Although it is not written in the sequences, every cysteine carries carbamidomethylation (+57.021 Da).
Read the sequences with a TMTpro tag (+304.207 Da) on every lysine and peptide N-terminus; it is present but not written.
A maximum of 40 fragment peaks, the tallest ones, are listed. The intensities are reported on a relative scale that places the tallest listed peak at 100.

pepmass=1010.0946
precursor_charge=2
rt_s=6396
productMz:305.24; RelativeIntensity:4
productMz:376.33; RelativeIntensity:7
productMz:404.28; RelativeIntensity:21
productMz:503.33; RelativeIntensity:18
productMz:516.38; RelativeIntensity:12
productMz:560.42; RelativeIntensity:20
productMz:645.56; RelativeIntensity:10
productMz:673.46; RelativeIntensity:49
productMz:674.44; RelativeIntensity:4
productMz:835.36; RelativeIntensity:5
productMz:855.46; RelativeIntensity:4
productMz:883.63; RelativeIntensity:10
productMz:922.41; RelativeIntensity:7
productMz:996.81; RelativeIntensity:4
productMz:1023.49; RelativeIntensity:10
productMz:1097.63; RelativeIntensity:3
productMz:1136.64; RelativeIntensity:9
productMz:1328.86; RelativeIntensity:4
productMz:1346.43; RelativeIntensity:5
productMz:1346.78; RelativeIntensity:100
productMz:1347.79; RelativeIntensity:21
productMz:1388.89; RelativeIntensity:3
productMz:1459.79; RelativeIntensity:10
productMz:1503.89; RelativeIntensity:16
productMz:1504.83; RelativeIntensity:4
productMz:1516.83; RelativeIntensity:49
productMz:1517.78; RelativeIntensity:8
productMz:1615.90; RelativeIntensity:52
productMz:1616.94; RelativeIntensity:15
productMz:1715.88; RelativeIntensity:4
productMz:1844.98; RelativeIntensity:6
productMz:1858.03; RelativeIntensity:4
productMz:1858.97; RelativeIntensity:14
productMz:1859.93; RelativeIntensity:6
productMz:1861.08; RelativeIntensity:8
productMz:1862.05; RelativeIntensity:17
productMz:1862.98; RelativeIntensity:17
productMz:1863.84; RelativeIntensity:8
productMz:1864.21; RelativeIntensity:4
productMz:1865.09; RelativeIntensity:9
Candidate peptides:
- VVGLPLLTSGFDLVER (99%)
Formula: C87[13C]7H156N20[15N]2O26
Explained intensity: 81%
Cleavages seen: 12 of 15
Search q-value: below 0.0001
Taxon: Streptomyces formicae
Identified fragments: 1346.78 -> y12; 1615.90 -> y15; 673.46 -> b4; 1516.83 -> y14; 404.28 -> b1; 1347.79 -> y12 isotope; 560.42 -> b3; 503.33 -> b2; 1503.89 -> b12; 516.38 -> y4; 1023.49 -> y9; 645.56 -> a4; 883.63 -> b6; 1459.79 -> y13; 1136.64 -> y10; 1517.78 -> y14 isotope; 376.33 -> a1; 922.41 -> y8; 1844.98 -> b15; 835.36 -> y7; 1504.83 -> b12 isotope; 1715.88 -> b14; 1328.86 -> y12-H2O; 674.44 -> b4 isotope; 855.46 -> a6; 996.81 -> b7; 1097.63 -> b8; 1388.89 -> b11

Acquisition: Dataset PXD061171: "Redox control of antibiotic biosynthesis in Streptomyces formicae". Organism: Streptomyces formicae. Conditions of this sample: material: whole-cell biomass; medium: SFM agar; time: 5 days growth. The proteins were cleaved with trypsin. Acquired on Orbitrap Eclipse with CID. Fragment tolerance: 0.5 m/z.